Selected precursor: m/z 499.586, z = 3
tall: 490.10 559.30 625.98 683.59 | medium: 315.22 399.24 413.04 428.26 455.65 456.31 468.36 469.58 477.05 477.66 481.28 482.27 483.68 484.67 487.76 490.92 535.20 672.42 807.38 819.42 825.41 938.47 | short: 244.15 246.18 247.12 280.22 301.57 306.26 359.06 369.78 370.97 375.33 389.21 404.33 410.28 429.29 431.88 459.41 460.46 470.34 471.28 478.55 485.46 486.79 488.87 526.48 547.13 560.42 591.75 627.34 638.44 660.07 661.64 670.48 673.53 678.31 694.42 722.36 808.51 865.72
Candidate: MDGRSMFLMLAPK
Conf.: firm
From protein: Translation initiation factor IF-3 (infC, P55872)
Location: 157-169
Neutral mass: 1495.736 Da
Residues whose order the peaks leave open: G3-M6, P12-K13
Marked peaks: 244.15 y2, 315.22 y3, 428.26 y4, 559.30 y5, 672.42 y6, 819.42 y7, 625.98 y11 2+, 683.59 y12 2+, 456.31 y12 3+, 247.12 b2, 678.31 b6, 825.41 b7, 938.47 b8, 469.58 b8 2+, 535.20 b9 2+, 591.75 b10 2+, 627.34 b11 2+, 807.38 b7-H2O, 429.29 y4 isotope, 560.42 y5 isotope, 673.53 y6 isotope, 808.51 b7-H2O isotope

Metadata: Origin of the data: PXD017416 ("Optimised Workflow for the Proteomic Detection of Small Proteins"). Sampled organism(s): Bacillus subtilis subsp. subtilis str. 168. Protein digestion was performed with trypsin. Fragmentation mode: CID. Fragment m/z values are accurate only to about 0.5.